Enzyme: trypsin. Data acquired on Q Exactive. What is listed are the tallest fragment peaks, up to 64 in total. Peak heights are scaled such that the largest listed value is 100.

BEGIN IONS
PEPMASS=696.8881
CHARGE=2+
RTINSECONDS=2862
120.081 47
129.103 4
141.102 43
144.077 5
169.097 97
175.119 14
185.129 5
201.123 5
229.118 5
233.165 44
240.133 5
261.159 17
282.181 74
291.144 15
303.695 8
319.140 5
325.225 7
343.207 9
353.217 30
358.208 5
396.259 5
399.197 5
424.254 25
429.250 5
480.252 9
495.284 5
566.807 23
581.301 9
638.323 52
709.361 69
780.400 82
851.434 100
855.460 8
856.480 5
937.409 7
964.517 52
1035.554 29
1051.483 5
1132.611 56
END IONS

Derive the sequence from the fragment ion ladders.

The neutral mass of the precursor (m/z 696.8881, 2+) is 1391.762 Da.

y ladder (C-terminus first), start = water + proton (19.018):
y1 175.119: +156.101 = R
y ion 480.252: +305.133 = a gap, not read here
y ion 581.301: +101.049 = T
y ion 638.323: +57.022 = G
y ion 709.361: +71.038 = A
y ion 780.400: +71.039 = A
y ion 851.434: +71.034 = A
y ion 964.517: +113.083 = L/I
y ion 1035.554: +71.037 = A
y ion 1132.611: +97.057 = P
End of the y ladder to MH+: 260.16 = perhaps F + L/I (order unknown)

b ions in order from the N-terminus, measured from a proton (1.007):
b2 261.159: +260.152 = perhaps F + L/I (order unknown)
b3 358.208: +97.049 = P
b4 429.250: +71.042 = A

These singly charged ions give only part of the sequence: {260.152}PALAAAGT{305.133}R. Mass does not tell L from I, so L stands for either.

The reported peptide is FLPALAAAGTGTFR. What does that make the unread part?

- FL: calculated 260.152, observed 260.152
- GTF: calculated 305.138, observed 305.133
Whole peptide: calculated 1391.756 Da, measured 1391.762.

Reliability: high
Labelled peaks:
120.081 imm(F)
141.102 internal PA-CO
169.097 internal PA
175.119 y1
185.129 internal AL
233.165 a2
261.159 b2
282.181 internal LPA
353.217 internal PALA
358.208 b3
424.254 internal PALAA
429.250 b4
480.252 y4
566.807 y12^2
581.301 y5
638.323 y6
709.361 y7
780.400 y8
851.434 y9
964.517 y10
1035.554 y11
1132.611 y12